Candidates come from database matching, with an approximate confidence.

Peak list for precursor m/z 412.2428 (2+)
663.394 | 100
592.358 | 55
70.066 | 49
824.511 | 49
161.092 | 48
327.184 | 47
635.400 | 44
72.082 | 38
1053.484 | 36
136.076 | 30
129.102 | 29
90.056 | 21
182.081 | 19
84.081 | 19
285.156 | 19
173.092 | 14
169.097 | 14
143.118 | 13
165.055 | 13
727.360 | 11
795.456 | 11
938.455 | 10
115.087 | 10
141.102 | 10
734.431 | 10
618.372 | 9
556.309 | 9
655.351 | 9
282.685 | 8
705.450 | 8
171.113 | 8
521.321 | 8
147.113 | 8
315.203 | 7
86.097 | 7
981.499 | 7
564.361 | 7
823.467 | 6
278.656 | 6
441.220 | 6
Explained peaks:
y1: 90.056
y2: 161.092
b2: 171.113
b5: 521.321
b6: 592.358
b7: 663.394
b8: 734.431
y4-H2O: 285.156
a2: 143.118
a6: 564.361
a7: 635.400
int(PA-CO): 141.102
int(PA): 169.097
Imm-P: 70.066
Imm-V: 72.082
Rank 1: AVRPPAAAA
Posterior probability: 0.98
Alternative assignments: none close
PTMs: none
Precursor mass error: -0.2 ppm
From protein: Collagen alpha-3(VI) chain (COL6A3, P12111)
Neutral mass: 822.471 Da
Stretches of unproven order: A1-V2, R3-P5

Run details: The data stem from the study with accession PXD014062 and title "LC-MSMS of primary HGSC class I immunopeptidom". The sample was prepared from Homo sapiens. Recorded for this sample: material: ovarian tumor tissue; clinical group: high-grade serous ovarian carcinoma; extract: MHC class I immunoprecipitated peptides (W6/32). The peptides were measured without protease digestion. The mass spectrometer was Q Exactive HF.